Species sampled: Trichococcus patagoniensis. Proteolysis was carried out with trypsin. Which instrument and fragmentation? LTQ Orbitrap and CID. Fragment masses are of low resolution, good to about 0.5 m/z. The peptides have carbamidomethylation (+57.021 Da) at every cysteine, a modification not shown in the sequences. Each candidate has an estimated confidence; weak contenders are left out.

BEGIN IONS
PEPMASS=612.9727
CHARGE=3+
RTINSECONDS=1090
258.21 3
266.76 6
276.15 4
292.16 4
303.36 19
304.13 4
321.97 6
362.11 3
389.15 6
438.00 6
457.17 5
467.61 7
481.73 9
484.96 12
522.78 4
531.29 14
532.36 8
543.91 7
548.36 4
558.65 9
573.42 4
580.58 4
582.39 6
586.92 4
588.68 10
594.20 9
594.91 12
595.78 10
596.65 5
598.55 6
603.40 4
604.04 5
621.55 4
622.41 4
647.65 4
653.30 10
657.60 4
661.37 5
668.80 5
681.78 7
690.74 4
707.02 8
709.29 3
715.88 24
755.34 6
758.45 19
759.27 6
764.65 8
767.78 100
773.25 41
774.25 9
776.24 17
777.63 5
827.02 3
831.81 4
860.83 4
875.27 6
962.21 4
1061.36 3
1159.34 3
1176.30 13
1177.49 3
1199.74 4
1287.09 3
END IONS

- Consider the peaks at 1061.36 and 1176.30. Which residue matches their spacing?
  The separation is 114.94, consistent with aspartate (D) at residue mass 115.03.

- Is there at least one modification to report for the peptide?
  No modifications to list.

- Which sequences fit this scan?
  1. YKDHGTLFVDEGGDKR (confidence 0.99)

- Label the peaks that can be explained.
  b2 292.16, y2 303.36, y4-H2O 457.17, b8++ 481.73, b9++ 531.29, y15+++ 558.65, b10++ 588.68, b11++ 653.30, y6 661.37, b12++ 681.78, y13++ 715.88, y14-H2O++ or y14-NH3++ 764.65, b14++ 767.78, y14++ 773.25, y7 776.24, b15++ 831.81, y8 875.27, b9 1061.36, b10 1176.30, b10 isotope 1177.49

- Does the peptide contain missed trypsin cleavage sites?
  n = 2; after K2 and K15.

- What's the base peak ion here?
  m/z 767.78 is b14++: the first 14 residues (YKDHGTLFVDEGGD), charge 2+.

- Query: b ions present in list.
  b2, b8, b9, b10, b11, b12, b14 and b15.